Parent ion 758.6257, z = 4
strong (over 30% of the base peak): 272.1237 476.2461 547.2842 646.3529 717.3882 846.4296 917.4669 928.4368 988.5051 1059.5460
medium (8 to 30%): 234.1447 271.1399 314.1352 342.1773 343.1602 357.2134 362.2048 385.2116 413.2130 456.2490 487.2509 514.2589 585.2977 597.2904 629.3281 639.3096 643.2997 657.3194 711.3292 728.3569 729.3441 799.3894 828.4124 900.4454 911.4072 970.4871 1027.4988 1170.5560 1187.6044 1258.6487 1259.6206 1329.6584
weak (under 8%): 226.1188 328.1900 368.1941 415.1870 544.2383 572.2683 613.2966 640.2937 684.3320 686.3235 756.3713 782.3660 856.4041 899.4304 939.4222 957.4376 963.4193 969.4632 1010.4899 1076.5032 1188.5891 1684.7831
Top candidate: AAEIASNAAEVTTETATAAAQAAAEAVANGASK [0.99]
Modifications: none; Formula: C124H207N37O51; Monoisotopic mass: 3030.4742 Da; Error: -0.2 ppm; Share of listed intensity explained: 85%; Protein's organism: Sordaria macrospora; Stretches of unproven order: A1-E3, S6-N7, T12-A18, G30-A31, S32-K33
Peak labels: 234.1447 is y2 | 271.1399 is int. AAQ | 272.1237 is b3 | 342.1773 is int. AAAQ | 343.1602 is int. AAAE | 357.2134 is a4 | 362.2048 is y4 | 385.2116 is b4 | 456.2490 is b5 | 476.2461 is y5 | 547.2842 is y6 | 585.2977 is y13-H2O²⁺ | 629.3281 is y7-NH3 | 639.3096 is b7-H2O | 640.2937 is b7-NH3 | 646.3529 is y7 | 657.3194 is b7 | 711.3292 is b8-NH3 | 717.3882 is y8 | 728.3569 is b8 | 782.3660 is b9-NH3 | 799.3894 is b9 | 828.4124 is y9-H2O | 846.4296 is y9 | 900.4454 is y10-NH3 | 911.4072 is b10-NH3 | 917.4669 is y10 | 928.4368 is b10 | 970.4871 is y11-H2O | 988.5051 is y11 | 1010.4899 is b11-NH3 | 1027.4988 is b11 | 1059.5460 is y12 | 1187.6044 is y13 | 1258.6487 is y14 | 1329.6584 is y15 | 1684.7831 is b18-H2O

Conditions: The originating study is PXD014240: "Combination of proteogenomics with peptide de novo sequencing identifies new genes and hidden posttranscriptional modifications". Material from Sordaria macrospora was analysed. Sample conditions: strain: R19027 (wild type); genotype: wild type; genome: PRJNA391581; material: mycelium; time: 7 days; medium: BMM liquid medium; method: trypsin digestion, pH 8. Cleavage enzyme: trypsin.